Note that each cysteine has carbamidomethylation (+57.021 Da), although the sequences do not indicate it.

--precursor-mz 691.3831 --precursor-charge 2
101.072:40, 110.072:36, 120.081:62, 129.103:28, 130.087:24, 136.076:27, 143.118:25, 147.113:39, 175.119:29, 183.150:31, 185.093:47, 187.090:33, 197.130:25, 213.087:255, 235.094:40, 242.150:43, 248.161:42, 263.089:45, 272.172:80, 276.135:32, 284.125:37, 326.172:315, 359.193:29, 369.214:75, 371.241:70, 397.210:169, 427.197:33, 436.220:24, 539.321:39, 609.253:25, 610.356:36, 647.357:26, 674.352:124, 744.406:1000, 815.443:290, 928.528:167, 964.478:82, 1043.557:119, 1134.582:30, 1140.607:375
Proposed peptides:
  AGLPDLAPFEVPR (probable, 90%)
Molecular formula: C64H100N16O18; Matched intensity: 77%; Bonds covered: 9 of 12; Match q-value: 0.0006; Source protein: NAD-dependent protein deacetylase (SMACR_01219, A0A8S8ZNY2); Location: 225-237; Taxon: Sordaria macrospora; Residues whose order the peaks leave open: A1-L3, F9-E10
Marked peaks: 175.12 [y1] | 272.17 [y2] | 371.24 [y3] | 647.36 [y5] | 744.41 [y6] | 815.44 [y7] | 928.53 [y8] | 1043.56 [y9] | 1140.61 [y10] | 242.15 [b3] | 436.22 [b5-H2O] | 101.07 [a2] | 185.09 [PD-CO internal] | 197.13 [VP internal] | 213.09 [PD internal] | 326.17 [LPD internal] | 397.21 [PDLA internal] | 120.08 [immonium F]

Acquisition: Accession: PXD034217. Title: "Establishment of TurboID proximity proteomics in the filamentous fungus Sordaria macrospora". Material from Sordaria macrospora was analysed. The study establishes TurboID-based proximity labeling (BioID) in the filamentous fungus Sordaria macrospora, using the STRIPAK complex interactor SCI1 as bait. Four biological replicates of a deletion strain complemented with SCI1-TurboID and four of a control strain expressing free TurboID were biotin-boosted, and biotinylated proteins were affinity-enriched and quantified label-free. Sample conditions: material: mycelium; medium: Sordaria Westergaard's medium with 50 nM biotin and 40 mg/L arginine; time: 4 days growth; treatment: biotin boost 10 µM, 30 min; extract: biotin affinity purification (Strep-Tactin). The proteins were cleaved with trypsin. The mass spectrometer used for acquisition was Q Exactive HF. Where isotope peaks gave a fragment's charge, it was converted to its singly charged m/z.